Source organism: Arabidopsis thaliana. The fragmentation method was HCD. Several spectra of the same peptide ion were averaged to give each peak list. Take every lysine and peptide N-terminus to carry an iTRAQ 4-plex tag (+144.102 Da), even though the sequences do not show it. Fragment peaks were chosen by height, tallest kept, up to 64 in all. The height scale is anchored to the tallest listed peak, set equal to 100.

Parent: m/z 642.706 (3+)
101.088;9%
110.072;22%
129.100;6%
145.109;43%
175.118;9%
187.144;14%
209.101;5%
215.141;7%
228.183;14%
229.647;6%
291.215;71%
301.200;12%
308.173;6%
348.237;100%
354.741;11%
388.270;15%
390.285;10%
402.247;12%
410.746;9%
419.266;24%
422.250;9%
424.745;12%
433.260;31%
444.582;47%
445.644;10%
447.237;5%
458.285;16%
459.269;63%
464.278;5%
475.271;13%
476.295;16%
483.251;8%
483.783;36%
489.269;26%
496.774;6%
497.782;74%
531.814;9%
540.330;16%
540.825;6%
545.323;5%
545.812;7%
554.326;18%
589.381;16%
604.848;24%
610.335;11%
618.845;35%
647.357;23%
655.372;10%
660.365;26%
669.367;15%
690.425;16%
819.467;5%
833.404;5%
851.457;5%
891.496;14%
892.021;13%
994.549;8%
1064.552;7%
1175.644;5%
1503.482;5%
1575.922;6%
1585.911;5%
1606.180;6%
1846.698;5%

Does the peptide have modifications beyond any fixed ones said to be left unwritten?
Negative.

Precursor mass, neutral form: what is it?
Evaluating 3 × (m/z − 1.00728) gives 1925.096 Da.

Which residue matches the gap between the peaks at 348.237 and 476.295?
Peak-to-peak difference 128.058; matches glutamine (Q), residue mass 128.059.

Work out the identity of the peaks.
291.22 y1; 348.24 y2; 476.30 y3; 589.38 y4; 690.43 y5; 819.47 y6; 308.17 b1; 464.28 b2; 433.26 b4(2+); 994.55 b5; 497.78 b5(2+); 554.33 b6(2+); 618.85 b7(2+); 669.37 b8(2+); 458.29 y3-H2O; 459.27 y3-NH3; 424.75 b4-NH3(2+); 489.27 b5-NH3(2+); 545.32 b6-H2O(2+); 545.81 b6-NH3(2+); 610.34 b7-NH3(2+); 660.37 b8-H2O(2+); 187.14 int TL-CO; 215.14 int TL; 402.25 int KE; 145.11 whole tag

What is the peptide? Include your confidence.
YRKEELETLQGK [very high, 99%]

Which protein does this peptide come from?
Lipoxygenase 2, chloroplastic (LOX2, P38418), residues 215 to 226.

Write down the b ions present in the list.
b1, b2, b4, b5, b6, b7 and b8.